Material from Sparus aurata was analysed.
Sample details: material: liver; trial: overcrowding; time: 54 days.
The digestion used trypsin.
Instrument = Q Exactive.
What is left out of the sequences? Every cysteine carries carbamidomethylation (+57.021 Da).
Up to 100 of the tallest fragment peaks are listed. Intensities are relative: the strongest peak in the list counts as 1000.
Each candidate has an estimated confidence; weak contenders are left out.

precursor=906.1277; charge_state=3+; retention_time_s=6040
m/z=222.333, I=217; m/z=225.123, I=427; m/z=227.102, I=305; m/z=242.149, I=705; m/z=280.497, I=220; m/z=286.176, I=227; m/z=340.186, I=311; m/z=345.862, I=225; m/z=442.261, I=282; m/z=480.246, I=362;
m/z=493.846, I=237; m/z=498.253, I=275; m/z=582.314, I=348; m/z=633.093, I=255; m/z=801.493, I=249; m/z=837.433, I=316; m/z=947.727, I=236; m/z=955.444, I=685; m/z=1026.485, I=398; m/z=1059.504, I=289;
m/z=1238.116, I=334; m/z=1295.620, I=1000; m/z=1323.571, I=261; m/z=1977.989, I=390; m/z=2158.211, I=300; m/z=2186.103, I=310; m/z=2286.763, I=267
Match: IQPGETLPEILETPATAPQESEHTK - 60%
Fragment ions: 1295.620 is y12; 242.149 is b2; 955.444 is y8; 225.123 is b2-NH3; 1026.485 is y9; 1977.989 is y18; 582.314 is int PEILE; 1238.116 is y23 2+; 340.186 is int LPE; 2186.103 is b21-NH3; 227.102 is int PE; 498.253 is int PGETL